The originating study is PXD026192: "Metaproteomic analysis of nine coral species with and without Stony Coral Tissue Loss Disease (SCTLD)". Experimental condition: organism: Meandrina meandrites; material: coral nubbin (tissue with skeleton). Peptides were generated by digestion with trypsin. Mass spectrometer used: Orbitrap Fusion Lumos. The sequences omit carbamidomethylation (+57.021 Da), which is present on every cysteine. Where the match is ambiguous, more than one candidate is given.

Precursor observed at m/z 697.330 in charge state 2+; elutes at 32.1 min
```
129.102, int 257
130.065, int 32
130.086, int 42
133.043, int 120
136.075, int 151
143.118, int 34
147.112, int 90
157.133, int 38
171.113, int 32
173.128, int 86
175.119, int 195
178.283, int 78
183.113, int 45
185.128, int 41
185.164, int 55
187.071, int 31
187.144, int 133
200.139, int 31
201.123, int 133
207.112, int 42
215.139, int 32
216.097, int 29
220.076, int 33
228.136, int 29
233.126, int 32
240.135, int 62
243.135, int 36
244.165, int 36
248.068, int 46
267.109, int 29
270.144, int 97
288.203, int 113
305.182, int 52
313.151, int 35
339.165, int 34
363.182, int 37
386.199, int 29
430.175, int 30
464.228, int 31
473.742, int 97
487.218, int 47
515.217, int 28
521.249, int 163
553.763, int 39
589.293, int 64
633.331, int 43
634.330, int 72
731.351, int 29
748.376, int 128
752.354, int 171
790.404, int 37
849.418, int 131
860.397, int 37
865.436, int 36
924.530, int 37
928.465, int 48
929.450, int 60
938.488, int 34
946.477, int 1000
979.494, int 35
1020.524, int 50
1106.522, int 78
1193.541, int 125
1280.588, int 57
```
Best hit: LSSCPTNLGTGMR - secure, 99%
Mods: only the fixed ones | Formula: C55H96N18O20S2 | Calculated monoisotopic mass: 1392.6490 Da | Share of listed intensity explained: 57% | Cleavage: one end was not made by the enzyme
Peak assignments: 133.04 = imm C(cam), 143.12 = internal LG-CO, 171.11 = internal LG, 173.13 = a(2), 175.12 = y(1), 183.11 = b(2)-H2O, 200.14 = internal NL-CO, 201.12 = b(2), 216.10 = internal TN, 220.08 = internal SC-CO, 228.14 = internal NL, 248.07 = internal SC, 270.14 = b(3)-H2O, 313.15 = internal PTN, 363.18 = y(3), 430.18 = b(4)-H2O, 464.23 = y(4), 473.74 = y(9)^2, 521.25 = y(5), 553.76 = y(10)^2, 634.33 = y(6), 731.35 = y(7)-NH3, 748.38 = y(7), 849.42 = y(8), 928.47 = y(9)-H2O, 929.45 = y(9)-NH3, 946.48 = y(9), 1193.54 = y(11)